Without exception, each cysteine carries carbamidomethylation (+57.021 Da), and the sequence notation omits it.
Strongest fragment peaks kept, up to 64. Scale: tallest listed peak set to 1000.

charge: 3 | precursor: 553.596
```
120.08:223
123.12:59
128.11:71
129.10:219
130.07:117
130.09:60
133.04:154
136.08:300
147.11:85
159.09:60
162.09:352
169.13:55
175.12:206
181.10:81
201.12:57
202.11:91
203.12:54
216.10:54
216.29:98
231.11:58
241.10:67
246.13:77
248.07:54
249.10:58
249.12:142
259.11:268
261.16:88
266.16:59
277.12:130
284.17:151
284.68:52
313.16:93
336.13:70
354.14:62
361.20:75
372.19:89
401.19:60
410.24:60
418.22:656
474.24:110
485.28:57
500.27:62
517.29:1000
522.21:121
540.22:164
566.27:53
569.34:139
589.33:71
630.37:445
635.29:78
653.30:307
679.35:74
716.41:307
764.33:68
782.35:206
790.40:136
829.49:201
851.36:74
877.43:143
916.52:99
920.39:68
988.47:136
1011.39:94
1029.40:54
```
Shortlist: {"(ac)-SHSWLESCIVGWR": "90%"}
Theoretical neutral mass: 1657.7671 Da
Share of listed intensity explained: 49%
Measured neutral mass: 1657.766 Da
Identified fragments:
```
120.08:223 [?]
123.12:59 [?]
128.11:71 [?]
129.10:219 [?]
130.07:117 [?]
130.09:60 [?]
133.04:154 [C(cam) immonium]
136.08:300 [?]
147.11:85 [?]
159.09:60 [W immonium]
162.09:352 [?]
169.13:55 [?]
175.12:206 [y1]
181.10:81 [?]
201.12:57 [?]
202.11:91 [?]
203.12:54 [?]
216.10:54 [?]
216.29:98 [?]
231.11:58 [?]
241.10:67 [?]
246.13:77 [?]
248.07:54 [internal SC]
249.10:58 [b2-H2O]
249.12:142 [?]
259.11:268 [?]
261.16:88 [?]
266.16:59 [?]
277.12:130 [?]
284.17:151 [?]
284.68:52 [?]
313.16:93 [?]
336.13:70 [b3-H2O]
354.14:62 [b3]
361.20:75 [y2]
372.19:89 [?]
401.19:60 [y3-NH3]
410.24:60 [?]
418.22:656 [y3]
474.24:110 [?]
485.28:57 [?]
500.27:62 [y4-NH3]
517.29:1000 [y4]
522.21:121 [b4-H2O]
540.22:164 [b4]
566.27:53 [?]
569.34:139 [?]
589.33:71 [?]
630.37:445 [y5]
635.29:78 [b5-H2O]
653.30:307 [b5]
679.35:74 [?]
716.41:307 [?]
764.33:68 [b6-H2O]
782.35:206 [b6]
790.40:136 [y6]
829.49:201 [?]
851.36:74 [?]
877.43:143 [y7]
916.52:99 [?]
920.39:68 [?]
988.47:136 [y8-H2O]
1011.39:94 [b8-H2O]
1029.40:54 [b8]
```

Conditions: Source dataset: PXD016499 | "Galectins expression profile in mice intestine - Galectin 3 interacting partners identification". The sample under study is from Mus musculus. Protein cleavage by trypsin. Peptide fragmentation: HCD.